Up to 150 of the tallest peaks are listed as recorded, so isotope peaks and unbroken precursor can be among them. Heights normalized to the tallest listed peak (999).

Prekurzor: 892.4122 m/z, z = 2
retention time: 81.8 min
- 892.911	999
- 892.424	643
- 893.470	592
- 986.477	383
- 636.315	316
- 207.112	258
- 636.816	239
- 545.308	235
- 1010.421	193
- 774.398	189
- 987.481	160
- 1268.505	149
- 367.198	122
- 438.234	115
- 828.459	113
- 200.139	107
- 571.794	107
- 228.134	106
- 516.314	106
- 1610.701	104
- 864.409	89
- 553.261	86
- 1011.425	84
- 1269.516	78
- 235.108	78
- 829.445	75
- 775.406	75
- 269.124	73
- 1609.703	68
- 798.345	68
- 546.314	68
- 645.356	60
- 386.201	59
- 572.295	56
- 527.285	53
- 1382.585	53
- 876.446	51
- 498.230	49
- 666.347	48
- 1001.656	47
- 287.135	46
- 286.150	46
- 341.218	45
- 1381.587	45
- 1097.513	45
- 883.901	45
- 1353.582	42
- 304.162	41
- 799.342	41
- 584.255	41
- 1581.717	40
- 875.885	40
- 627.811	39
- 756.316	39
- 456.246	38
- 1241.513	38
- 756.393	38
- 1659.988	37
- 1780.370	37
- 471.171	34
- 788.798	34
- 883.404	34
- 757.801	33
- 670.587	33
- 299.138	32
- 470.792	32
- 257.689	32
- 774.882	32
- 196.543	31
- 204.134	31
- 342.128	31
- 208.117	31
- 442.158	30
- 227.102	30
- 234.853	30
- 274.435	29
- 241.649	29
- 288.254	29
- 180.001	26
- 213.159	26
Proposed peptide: AYYDERPDEELVER
Assignment confidence: high
Modified residues: none | Molecular formula: C77H114N20O29 | Mass error: +2.1 ppm | Backbone bonds with an ion: 10 of 13 | Precursor neutral mass: 1782.810 Da
Assignments: {"986.477": "y8", "636.315": "y10^2", "207.112": "a2", "636.816": "y10^2 M+1", "1010.421": "b8", "774.398": "y6", "987.481": "y8 M+1", "1268.505": "b10", "571.794": "y9^2", "516.314": "y4", "1610.701": "b13 M+1", "1011.425": "b8 M+1", "1269.516": "b10 M+1", "235.108": "b2", "775.406": "y6 M+1", "1609.703": "b13", "798.345": "b6", "645.356": "y5", "386.201": "y3-17", "572.295": "y9^2 M+1", "1382.585": "b11 M+1", "498.230": "int(DERP)", "287.135": "y2-17", "286.150": "y2-18", "1381.587": "b11", "883.901": "precursor-17^2", "304.162": "y2", "799.342": "b6 M+1", "584.255": "int(PDEEL)", "756.393": "y6-18", "471.171": "int(PDEE)", "883.404": "precursor-18^2", "342.128": "int(PDE)", "208.117": "a2 M+1", "442.158": "int(YYD)", "213.159": "int(LV)"}

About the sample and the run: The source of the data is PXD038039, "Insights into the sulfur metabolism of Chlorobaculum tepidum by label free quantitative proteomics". Taxonomy: Chlorobaculum tepidum TLS. Peptides were produced with trypsin as the protease. Fragmentation = HCD.